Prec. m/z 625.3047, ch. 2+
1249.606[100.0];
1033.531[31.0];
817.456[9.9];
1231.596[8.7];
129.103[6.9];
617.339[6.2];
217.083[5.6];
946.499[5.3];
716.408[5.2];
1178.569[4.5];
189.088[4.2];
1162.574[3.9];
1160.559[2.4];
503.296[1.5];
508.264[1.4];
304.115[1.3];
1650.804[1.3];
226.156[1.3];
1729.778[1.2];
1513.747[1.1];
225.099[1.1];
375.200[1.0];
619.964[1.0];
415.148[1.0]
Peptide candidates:
#1 SESETVNKERA	0.99
Mods: none | Precursor error: +0.2 ppm | Share of listed intensity explained: 87% | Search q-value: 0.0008 | Protein: Ankyrin repeat and LEM domain-containing protein 2 (ANKLE2, Q86XL3) | Residues: 288-298 | Protein's organism: Homo sapiens | Precursor neutral mass: 1248.595 Da
Matched peaks: 189.09: a2, 217.08: b2, 304.12: b3, 375.20: y3, 415.15: b4-18, 503.30: y4, 508.26: y9-18^2, 617.34: y5, 716.41: y6, 817.46: y7, 946.50: y8, 1033.53: y9, 1160.56: b10, 1162.57: y10, 1249.61: precursor

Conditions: The material is from Homo sapiens. HLA class I complexes immunoprecipitated with W6/32 antibody, eluted with acetic acid, peptides separated on ProSwift RP-1S into two pooled fractions (even/odd), label-free, Orbitrap Fusion Lumos. The spectra come from peptides that were not subjected to protease digestion. The instrument in this experiment was Orbitrap Fusion Lumos.